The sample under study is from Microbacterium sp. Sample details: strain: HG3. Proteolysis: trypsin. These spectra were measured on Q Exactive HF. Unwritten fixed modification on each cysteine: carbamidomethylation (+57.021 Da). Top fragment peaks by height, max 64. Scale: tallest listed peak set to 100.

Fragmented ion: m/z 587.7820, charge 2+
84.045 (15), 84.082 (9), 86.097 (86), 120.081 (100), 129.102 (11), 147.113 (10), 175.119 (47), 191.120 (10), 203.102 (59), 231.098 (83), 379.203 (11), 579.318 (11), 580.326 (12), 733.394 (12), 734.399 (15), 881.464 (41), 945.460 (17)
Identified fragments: 120.081 [imm F], 86.097 [imm L/I], 231.098 [b2], 203.102 [a2], 175.119 [y1], 84.045 [imm E-H2O], 379.203 [y3], 579.318 [y5]
Call: TEFAM[Oxidation]SIFGR 90%
Modifications: oxidation on M5; Molecular formula: C52H79N13O16S; Error: +0.5 ppm; Backbone bonds with an ion: 4 of 9; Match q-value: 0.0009; Neutral mass: 1173.549 Da